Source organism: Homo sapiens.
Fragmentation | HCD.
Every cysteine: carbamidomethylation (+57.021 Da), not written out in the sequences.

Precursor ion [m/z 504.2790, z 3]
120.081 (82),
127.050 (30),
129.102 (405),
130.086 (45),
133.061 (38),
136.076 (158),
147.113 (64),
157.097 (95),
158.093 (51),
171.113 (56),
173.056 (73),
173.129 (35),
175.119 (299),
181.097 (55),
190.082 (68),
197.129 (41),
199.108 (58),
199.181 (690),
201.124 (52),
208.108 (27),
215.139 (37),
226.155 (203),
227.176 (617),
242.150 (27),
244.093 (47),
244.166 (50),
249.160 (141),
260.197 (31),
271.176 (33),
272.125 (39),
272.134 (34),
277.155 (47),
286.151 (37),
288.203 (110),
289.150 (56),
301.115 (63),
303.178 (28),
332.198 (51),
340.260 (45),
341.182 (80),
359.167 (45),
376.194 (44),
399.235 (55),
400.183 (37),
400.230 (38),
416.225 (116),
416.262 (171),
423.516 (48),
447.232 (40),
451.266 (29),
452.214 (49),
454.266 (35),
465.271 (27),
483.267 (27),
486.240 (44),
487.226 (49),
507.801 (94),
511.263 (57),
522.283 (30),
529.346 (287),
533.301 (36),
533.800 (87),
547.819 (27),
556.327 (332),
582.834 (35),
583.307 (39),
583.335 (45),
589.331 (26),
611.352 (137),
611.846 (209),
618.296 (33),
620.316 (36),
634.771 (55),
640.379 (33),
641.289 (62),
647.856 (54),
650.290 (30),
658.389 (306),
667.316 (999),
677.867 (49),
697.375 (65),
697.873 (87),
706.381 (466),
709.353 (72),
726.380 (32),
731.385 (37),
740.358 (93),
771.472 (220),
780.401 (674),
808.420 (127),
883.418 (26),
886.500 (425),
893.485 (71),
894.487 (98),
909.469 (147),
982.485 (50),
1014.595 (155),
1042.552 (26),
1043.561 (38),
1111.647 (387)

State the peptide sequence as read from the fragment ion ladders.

The precursor appears at m/z 504.2790 with charge 3+; its neutral mass is 1509.815 Da.

Start at 19.018 (water plus a proton) and follow the y series from the C-terminus:
y1 175.119: +156.101 = R
y2 288.203: +113.084 = L/I
y3 416.262: +128.059 = Q
y4 529.346: +113.084 = L/I
y5 658.389: +129.043 = E
y6 771.472: +113.083 = L/I
y7 886.500: +115.028 = D
y8 1014.595: +128.095 = K
y9 1111.647: +97.052 = P
Between the last y ion and the whole peptide (MH+): 399.18 = a stretch of undetermined residues

b ions read from the N-terminal end; the starting point is a proton (1.007):
b? 157.097: +156.090 = a gap that may be R, or G + V (this step gives no order)
b? 272.125: +115.028 = D
b? 400.183: +128.058 = Q
b? 740.358: +340.175 = a stretch of undetermined residues
b? 982.485: +242.127 = a gap that may be E + L/I, or K + N (this step gives no order)

So far the sequence reads <156.090>DQPKDLELQLR, with masses in place of the unread parts. Each L may be isoleucine.

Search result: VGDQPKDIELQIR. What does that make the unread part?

VG accounts for the 156.090 gap (calc. 156.090).
Its calculated mass is 1509.815 Da, and the precursor gives 1509.815.

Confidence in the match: 99%
Assigned peaks: y1 +R at 175.12; y2 +I at 288.20; y3 +Q at 416.26; y4 +L at 529.35; y5 +E at 658.39; y6 +I at 771.47; y7 +D at 886.50; y8 +K at 1014.60; y8++ at 507.80; y9 +P at 1111.65; y9++ at 556.33; y11++ +DQ at 677.87; y12++ +G at 706.38; b2 +VG at 157.10; b3 +D at 272.13; b4 +Q at 400.18; b7 +PKD at 740.36; b9 +IE at 982.49; y1-NH3 at 158.09; y2-NH3 at 271.18; y3-NH3 at 399.24; y5-H2O at 640.38; y9-NH3++ at 547.82; y10-H2O++ at 611.35; y10-NH3++ at 611.85; y12-H2O++ at 697.38; y12-NH3++ at 697.87; a2 at 129.10; internal GD at 173.06; internal PK at 226.16; internal LQ at 242.15; internal DQ at 244.09; internal GDQ at 301.12; internal PKD at 341.18; internal PKDI at 454.27; internal PKDIE at 583.31